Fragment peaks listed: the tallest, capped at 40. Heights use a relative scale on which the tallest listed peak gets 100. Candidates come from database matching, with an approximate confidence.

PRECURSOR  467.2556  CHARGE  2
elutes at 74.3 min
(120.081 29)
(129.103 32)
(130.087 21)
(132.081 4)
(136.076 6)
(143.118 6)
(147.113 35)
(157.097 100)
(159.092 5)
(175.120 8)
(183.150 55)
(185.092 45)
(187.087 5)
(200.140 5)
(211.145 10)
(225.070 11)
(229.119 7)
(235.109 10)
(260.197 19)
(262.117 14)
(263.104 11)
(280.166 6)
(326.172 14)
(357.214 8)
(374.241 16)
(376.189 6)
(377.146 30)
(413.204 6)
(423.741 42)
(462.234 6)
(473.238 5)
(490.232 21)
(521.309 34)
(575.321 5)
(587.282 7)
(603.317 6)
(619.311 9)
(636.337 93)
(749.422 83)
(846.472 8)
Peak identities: [(147.113, "y1+ +K"), (260.197, "y2+ +L"), (374.241, "y3+ +N"), (521.309, "y4+ +F"), (636.337, "y5+ +D"), (749.422, "y6+ +I"), (846.472, "y7+ +P"), (423.741, "y7++"), (185.092, "b2+ +SP"), (413.204, "b4+ +ID"), (129.103, "y1-H2O+"), (130.087, "y1-NH3+"), (357.214, "y3-NH3+"), (619.311, "y5-NH3+"), (280.166, "b3-H2O+"), (157.097, "a2+"), (183.150, "int(PI-CO)"), (211.145, "int(PI)"), (229.119, "int(ID)"), (235.109, "int(DF-CO)"), (262.117, "int(FN)"), (263.104, "int(DF)"), (326.172, "int(PID)"), (376.189, "int(IDF)"), (377.146, "int(DFN)"), (473.238, "int(PIDF)"), (490.232, "int(IDFN)"), (587.282, "int(PIDFN)"), (120.081, "Imm-F")]
First choice: SPIDFNLK
Assignment confidence: high
Formula: C43H68N10O13; Monoisotopic mass: 932.4967 Da; Precursor mass error: -0.1 ppm; Explained intensity: 92%; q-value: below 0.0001; From protein: Alpha-1,4 glucan phosphorylase (100144545, B2CMB5); Protein positions: 248-255; Observed mass: 932.497 Da

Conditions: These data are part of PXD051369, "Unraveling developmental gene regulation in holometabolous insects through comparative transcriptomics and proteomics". Sample organism: Bombyx mori. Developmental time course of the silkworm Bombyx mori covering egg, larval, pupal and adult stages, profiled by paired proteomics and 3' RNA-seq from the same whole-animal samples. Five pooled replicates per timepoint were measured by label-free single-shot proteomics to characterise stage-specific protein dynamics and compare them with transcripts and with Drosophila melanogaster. Conditions of this sample: material: whole animal; time: pupa, day 3 post-pupation; stage: pupa. The proteins were cleaved with trypsin. The measurements used Orbitrap Exploris 480 as the mass spectrometer and HCD for fragmentation.